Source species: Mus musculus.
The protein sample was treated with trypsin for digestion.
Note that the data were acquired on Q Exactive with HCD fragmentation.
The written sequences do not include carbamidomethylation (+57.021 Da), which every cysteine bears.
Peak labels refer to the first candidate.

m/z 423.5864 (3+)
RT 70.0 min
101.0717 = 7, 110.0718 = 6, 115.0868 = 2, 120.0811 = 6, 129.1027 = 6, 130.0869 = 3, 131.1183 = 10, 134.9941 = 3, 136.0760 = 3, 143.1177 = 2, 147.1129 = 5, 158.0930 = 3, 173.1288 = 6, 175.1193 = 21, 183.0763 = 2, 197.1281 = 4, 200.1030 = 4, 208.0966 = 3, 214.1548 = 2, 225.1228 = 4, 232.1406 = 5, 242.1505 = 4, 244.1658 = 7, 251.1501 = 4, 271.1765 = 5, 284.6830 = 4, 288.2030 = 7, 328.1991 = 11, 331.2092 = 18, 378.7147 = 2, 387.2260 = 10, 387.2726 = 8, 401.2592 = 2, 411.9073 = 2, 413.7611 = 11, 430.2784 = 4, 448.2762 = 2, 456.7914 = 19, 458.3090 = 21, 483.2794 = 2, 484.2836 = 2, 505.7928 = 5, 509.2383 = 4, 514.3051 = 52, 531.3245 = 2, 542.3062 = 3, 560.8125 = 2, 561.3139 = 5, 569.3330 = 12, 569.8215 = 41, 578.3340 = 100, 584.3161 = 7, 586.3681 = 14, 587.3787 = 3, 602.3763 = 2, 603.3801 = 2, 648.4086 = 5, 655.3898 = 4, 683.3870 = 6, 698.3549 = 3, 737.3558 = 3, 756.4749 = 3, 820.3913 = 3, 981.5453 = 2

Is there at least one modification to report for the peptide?
Modifications to report: none.

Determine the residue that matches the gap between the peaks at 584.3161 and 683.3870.
The two peaks differ by 99.0709; this matches valine (V), residue mass 99.0684.

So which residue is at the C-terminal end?
It is arginine (R).

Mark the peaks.
175.1193 -> y1+ +R; 288.2030 -> y2+ +L; 387.2726 -> y3+ +V; 458.3090 -> y4+ +A; 586.3681 -> y5+ +Q; 756.4749 -> y7+ +AV; 456.7914 -> y8++ +R; 514.3051 -> y9++ +D; 578.3340 -> y10++ +Q; 242.1505 -> b2+ +IQ; 584.3161 -> b5+ +DRA; 683.3870 -> b6+ +V; 981.5453 -> b9+ +QAV; 158.0930 -> y1-NH3+; 271.1765 -> y2-NH3+; 448.2762 -> y8-NH3++; 505.7928 -> y9-NH3++; 569.8215 -> y10-NH3++; 225.1228 -> b2-NH3+; 214.1548 -> a2+; 655.3898 -> a6+; 200.1030 -> QA internal; 101.0717 -> immonium Q

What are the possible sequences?
IQDRAVQAVLR, probability 99%

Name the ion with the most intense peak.
The peak at m/z 578.3340 is y10++: the last 10 residues (QDRAVQAVLR), charge 2+.

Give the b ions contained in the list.
b2, b5, b6 and b9.

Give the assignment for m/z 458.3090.
The identity of the m/z 458.3090 peak is y4+: the last 4 residues (AVLR), charge 1+.

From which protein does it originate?
Peroxisomal acyl-coenzyme A oxidase 1 (Acox1, Q9R0H0), residues 546 to 556; number of other genes with the same peptide: 1.